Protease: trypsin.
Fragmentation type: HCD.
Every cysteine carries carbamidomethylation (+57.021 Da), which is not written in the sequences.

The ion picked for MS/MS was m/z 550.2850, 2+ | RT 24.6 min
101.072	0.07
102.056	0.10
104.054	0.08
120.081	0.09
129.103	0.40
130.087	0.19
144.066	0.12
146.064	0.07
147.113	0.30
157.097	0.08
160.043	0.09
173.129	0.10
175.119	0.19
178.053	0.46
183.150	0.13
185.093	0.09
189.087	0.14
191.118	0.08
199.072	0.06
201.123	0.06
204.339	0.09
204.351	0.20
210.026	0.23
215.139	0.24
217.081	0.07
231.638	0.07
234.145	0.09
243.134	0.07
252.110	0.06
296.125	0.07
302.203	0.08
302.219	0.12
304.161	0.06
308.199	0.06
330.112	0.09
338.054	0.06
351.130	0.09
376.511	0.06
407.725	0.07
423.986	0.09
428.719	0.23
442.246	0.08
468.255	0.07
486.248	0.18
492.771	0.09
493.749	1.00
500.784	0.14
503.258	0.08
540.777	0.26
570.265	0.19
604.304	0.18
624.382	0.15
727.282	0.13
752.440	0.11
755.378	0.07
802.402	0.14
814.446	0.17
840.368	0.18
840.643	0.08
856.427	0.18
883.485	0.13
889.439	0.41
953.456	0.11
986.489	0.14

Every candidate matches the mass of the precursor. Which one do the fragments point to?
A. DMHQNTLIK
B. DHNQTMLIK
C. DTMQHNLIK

Choice C (DTMQHNLIK). b and y ions matched to peaks: 5 for A, 5 for B and 10 for C.

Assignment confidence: 99%
Interpreted peaks: 129.103 is y1-H2O, 147.113 is y1, 130.087 is y1-NH3, 840.368 is b7, 624.382 is y5, 189.087 is a2, 883.485 is y7, 727.282 is b6, 953.456 is b8, 752.440 is y6, 492.771 is y8++, 330.112 is b3-H2O, 442.246 is y7++, 104.054 is imm. M, 101.072 is imm. Q, 217.081 is b2, 199.072 is b2-H2O